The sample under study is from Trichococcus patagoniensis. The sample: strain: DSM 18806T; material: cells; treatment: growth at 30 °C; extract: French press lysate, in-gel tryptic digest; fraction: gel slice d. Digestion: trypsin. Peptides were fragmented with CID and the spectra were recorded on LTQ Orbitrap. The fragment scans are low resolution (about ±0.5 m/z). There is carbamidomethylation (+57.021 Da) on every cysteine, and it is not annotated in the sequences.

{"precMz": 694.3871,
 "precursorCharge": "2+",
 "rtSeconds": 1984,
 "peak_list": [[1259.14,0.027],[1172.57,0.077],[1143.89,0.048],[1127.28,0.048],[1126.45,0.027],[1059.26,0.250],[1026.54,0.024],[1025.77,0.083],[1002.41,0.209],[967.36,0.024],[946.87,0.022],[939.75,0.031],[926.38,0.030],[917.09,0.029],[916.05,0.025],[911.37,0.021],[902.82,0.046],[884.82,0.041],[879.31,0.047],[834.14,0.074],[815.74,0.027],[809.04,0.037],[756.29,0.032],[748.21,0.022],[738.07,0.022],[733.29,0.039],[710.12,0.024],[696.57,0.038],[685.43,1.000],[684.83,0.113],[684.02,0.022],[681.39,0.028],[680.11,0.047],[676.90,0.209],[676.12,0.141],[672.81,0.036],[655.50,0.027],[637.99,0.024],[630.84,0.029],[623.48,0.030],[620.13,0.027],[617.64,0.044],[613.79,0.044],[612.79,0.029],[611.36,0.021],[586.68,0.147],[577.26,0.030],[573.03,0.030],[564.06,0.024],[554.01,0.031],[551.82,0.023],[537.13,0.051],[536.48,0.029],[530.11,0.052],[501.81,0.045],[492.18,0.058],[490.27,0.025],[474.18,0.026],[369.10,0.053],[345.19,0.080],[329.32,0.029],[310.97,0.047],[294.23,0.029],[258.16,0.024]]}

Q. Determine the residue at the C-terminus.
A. Lysine (K).

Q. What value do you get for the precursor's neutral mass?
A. (m/z − 1.00728) × 2 = 1386.760 Da.

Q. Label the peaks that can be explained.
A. 310.97 [b3-H2O] | 345.19 [y3] | 369.10 [b4-NH3] | 474.18 [y4-H2O] | 492.18 [y4] | 537.13 [b6-NH3] | 586.68 [y11(2+)] | 685.43 [prec-H2O(2+)] | 733.29 [y6] | 879.31 [b9-NH3] | 1002.41 [y9] | 1059.26 [y10] | 1126.45 [b11-H2O] | 1172.57 [y11]

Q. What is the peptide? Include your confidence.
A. QSIGPATQLFTPK (prob. 0.99)

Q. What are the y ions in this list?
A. y3, y4, y6, y9, y10 and y11.

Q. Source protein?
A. site-specific DNA-methyltransferase (adenine-specific) (C8U37_11466, A0A2T5IHK9), residues 236 to 248.